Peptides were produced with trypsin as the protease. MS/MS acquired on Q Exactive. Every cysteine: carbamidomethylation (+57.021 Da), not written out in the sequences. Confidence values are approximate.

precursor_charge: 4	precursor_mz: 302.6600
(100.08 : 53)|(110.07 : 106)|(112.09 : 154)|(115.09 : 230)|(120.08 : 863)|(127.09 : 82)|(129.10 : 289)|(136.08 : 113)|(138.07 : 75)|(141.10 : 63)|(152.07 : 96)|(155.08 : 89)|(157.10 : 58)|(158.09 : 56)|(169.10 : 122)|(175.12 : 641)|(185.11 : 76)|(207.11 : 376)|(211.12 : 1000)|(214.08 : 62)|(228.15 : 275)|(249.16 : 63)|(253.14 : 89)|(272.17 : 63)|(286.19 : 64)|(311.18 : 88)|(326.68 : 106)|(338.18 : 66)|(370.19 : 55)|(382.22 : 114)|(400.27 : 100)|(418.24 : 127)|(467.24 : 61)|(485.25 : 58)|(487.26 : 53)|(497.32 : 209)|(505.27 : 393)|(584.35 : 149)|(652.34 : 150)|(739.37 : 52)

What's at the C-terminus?
Residue: arginine (R).

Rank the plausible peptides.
{"ARPGSSFSDKR": "99%"}

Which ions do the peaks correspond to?
m/z 175.12: y_1
m/z 418.24: y_3
m/z 505.27: y_4
m/z 253.14: y_4(2+)
m/z 169.10: y_4(3+)
m/z 652.34: y_5
m/z 326.68: y_5(2+)
m/z 739.37: y_6
m/z 370.19: y_6(2+)
m/z 228.15: b_2
m/z 382.22: b_4
m/z 158.09: y_1-NH3
m/z 286.19: y_2-NH3
m/z 487.26: y_4-H2O
m/z 211.12: b_2-NH3
m/z 127.09: int PG-CO
m/z 155.08: int PG
m/z 311.18: int RPG
m/z 112.09: immonium R-NH3
m/z 120.08: immonium F

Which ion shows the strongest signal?
m/z 211.12: b_2-NH3, the first 2 residues (AR), charge 1+ after loss of ammonia.

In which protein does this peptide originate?
CCHC-type domain-containing protein (NCU00483, Q7RWU4), residues 229 to 239.

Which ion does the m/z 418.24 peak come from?
Assignment for m/z 418.24: y_3, i.e. the last 3 residues (DKR), charge 1+.